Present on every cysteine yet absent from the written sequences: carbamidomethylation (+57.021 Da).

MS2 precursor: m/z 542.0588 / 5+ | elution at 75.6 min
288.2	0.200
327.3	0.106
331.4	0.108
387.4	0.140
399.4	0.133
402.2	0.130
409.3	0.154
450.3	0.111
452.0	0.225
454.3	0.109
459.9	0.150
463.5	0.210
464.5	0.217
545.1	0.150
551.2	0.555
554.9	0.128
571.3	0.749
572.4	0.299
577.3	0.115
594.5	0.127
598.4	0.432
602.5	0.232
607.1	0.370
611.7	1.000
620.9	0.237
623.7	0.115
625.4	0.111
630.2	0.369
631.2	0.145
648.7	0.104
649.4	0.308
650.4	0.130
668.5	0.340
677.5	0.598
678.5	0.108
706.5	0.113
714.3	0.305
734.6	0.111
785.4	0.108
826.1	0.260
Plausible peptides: {"TYHIDAHSMPSLGTSEHRDPGELR": "99%"}
PTMs: none
Formula: C114H176N36O39S
Monoisotopic mass: 2705.2616 Da
Mass error: -1.5 ppm
Cleavages seen: 10 of 23
Taxon: Bdellovibrio bacteriovorus
Observed mass: 2705.258 Da
Annotation:
m/z 288.2: y2
m/z 571.3: y5
m/z 554.9: y9 2+
m/z 598.4: y10 2+
m/z 826.1: y15 2+
m/z 551.2: y15 3+
m/z 402.2: b3
m/z 630.2: b5
m/z 463.5: b8 2+
m/z 577.3: b10 2+
m/z 620.9: b11 2+
m/z 452.0: y12 3+ or b12 3+
m/z 677.5: y12 2+ or b12 2+
m/z 572.4: y5 M+1
m/z 631.2: b5 M+1

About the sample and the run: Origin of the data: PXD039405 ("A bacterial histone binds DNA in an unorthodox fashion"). Sample details: organism: Bdellovibrio bacteriovorus; material: cells; extract: sucrose gradient top fraction (soluble cytosolic proteins); method: LTQ Orbitrap Velos, CID, 120 min stepped gradient. Proteins were proteolysed with trypsin. Fragmentation mode: CID. Fragment m/z values are accurate only to about 0.5.